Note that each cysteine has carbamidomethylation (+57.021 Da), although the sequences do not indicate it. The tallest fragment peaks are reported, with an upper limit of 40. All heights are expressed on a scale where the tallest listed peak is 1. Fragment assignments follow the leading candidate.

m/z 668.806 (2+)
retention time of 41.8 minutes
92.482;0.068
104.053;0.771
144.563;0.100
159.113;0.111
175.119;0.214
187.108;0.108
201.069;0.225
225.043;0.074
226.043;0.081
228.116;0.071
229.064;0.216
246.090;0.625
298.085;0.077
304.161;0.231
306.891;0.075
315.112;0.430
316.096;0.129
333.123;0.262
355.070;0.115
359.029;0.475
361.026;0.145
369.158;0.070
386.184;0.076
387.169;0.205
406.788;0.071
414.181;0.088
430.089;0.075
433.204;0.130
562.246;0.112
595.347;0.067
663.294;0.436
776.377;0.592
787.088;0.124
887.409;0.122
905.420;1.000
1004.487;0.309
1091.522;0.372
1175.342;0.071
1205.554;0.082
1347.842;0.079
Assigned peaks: 175.119 y(1) | 304.161 y(2) | 433.204 y(3) | 562.246 y(4) | 663.294 y(5) | 776.377 y(6) | 905.420 y(7) | 1004.487 y(8) | 1091.522 y(9) | 1205.554 y(10) | 246.090 b(2) | 333.123 b(3) | 887.409 y(7)-18 | 229.064 b(2)-17 | 315.112 b(3)-18 | 316.096 b(3)-17 | 414.181 b(4)-18 | 159.113 internal-SV-28 | 187.108 internal-SV | 104.053 imm(M)
Hits:
- MNSVELTEEER (99%)
Share of listed intensity explained: 73%
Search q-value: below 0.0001
Protein match: Heme oxygenase (LOC127354161, A1YVV0)
Protein positions: 191-201
Taxon: Dicentrarchus labrax

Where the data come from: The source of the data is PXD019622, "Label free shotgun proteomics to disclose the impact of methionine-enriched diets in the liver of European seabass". The sample analysed here came from Dicentrarchus labrax. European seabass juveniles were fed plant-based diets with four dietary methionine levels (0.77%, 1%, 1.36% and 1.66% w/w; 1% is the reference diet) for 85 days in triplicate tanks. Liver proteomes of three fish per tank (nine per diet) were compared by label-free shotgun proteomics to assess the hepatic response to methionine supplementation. Conditions of this sample: material: liver; time: 85 days of feeding. The digesting enzyme was trypsin. Measurements were performed with Q Exactive as the instrument.